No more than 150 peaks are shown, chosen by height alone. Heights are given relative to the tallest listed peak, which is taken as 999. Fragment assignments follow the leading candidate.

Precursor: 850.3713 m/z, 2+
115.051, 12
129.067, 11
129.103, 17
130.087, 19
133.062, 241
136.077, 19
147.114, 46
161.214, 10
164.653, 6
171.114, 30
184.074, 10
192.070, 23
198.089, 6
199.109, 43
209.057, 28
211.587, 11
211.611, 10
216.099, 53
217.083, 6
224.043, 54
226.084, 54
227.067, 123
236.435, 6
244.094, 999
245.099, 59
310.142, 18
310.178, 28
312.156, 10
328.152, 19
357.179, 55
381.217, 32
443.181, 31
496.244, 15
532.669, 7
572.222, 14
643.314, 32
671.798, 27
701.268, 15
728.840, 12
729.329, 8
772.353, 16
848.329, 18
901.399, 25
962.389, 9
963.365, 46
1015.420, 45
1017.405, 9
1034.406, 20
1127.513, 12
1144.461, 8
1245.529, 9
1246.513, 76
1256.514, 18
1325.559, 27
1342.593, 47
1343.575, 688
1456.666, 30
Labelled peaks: 147.114 y1 +K, 310.178 y2 +Y, 381.217 y3 +A, 496.244 y4 +D, 643.314 y5 +F, 772.353 y6 +Q(deam), 901.399 y7 +E, 1246.513 y10 +TED, 1343.575 y11 +P, 1456.666 y12 +L, 728.840 y12++, 244.094 b2 +DQ, 357.179 b3 +L, 129.103 y1-H2O, 130.087 y1-NH3, 1325.559 y11-H2O, 226.084 b2-H2O, 227.067 b2-NH3, 216.099 a2, 171.114 internal-PT-CO, 199.109 internal-PT, 310.142 internal-PTE-H2O, 328.152 internal-PTE, 443.181 internal-PTED, 572.222 internal-PTEDE, 701.268 internal-PTEDEQ(deam), 136.077 imm(Y), 245.099 b2 isotope
Putative peptide: DQLPTEDEQ(deam)FDAYK
Posterior probability: 0.99
Also possible: none found
Theoretical neutral mass: 1698.7261 Da
Mass error: +1.2 ppm
Share of listed intensity explained: 78%
Neutral mass: 1698.728 Da
Residues whose order the peaks leave open: D1-Q2, T5-D7

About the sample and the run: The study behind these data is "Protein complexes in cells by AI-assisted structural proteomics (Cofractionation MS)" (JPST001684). Sample from Bacillus subtilis subsp. subtilis str. 168. Sample details: strain: 168. The proteins underwent trypsin digestion. Instrument | Q Exactive.